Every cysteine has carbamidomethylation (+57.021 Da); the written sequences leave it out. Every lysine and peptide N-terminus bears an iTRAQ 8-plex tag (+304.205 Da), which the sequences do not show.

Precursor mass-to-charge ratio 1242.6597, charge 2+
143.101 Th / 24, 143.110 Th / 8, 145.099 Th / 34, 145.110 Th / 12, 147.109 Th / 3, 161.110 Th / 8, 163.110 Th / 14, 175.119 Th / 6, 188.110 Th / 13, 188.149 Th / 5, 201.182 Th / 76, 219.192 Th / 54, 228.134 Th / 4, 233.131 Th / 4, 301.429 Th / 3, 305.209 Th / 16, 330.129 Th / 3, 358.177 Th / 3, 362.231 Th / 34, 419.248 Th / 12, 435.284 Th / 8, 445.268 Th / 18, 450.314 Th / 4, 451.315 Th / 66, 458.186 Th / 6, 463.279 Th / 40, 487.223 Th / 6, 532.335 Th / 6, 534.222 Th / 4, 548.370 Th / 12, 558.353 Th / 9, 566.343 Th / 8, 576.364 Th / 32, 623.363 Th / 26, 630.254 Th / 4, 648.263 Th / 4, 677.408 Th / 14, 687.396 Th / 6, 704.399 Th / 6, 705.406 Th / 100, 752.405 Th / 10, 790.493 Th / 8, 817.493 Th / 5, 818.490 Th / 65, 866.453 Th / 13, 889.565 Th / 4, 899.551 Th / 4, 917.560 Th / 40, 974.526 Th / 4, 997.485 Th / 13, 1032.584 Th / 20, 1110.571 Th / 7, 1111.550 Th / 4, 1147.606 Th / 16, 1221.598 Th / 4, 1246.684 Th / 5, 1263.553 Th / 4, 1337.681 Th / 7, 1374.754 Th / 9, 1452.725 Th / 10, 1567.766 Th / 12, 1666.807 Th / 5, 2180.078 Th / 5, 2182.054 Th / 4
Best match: GTIEIVN(deam)DVQLMNEGDK (99%)
Theoretical neutral mass: 2483.3039 Da
Precursor error: +0.4 ppm
Cleavages seen: 16 of 16
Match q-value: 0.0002
Source protein: 60S acidic ribosomal protein P0 (C7M84_022653, A0A3R7T0I1)
Protein positions: 150-166
Organism: Penaeus vannamei
Observed mass: 2483.305 Da
Order taken from the database: none
Fragment ions: int(VQ) (228.134), whole tag (305.209), int(VN(deam)D) (330.129), b1 (362.231), a2 (435.284), b2-H2O (445.268), y1 (451.315), int(N(deam)DVQ) (458.186), b2 (463.279), a3 (548.370), b3-H2O (558.353), y2 (566.343), b3 (576.364), y3 (623.363), a4 (677.408), b4-H2O (687.396), b4 (705.406), y4 (752.405), a5 (790.493), b5 (818.490), y5 (866.453), a6 (889.565), b6-H2O (899.551), b6 (917.560), y6 (997.485), b7 (1032.584), y7 (1110.571), b8 (1147.606), y8-NH3 (1221.598), b9 (1246.684), y9 (1337.681), b10 (1374.754), y10 (1452.725), y11 (1567.766), y12 (1666.807)

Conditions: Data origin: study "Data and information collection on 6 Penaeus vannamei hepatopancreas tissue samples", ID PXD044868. The sample comes from Penaeus vannamei. Experimental condition: material: hepatopancreas; treatment: white spot syndrome virus infection; time: 12 h post infection. Protease for the digest: trypsin. Instrument = Q Exactive HF.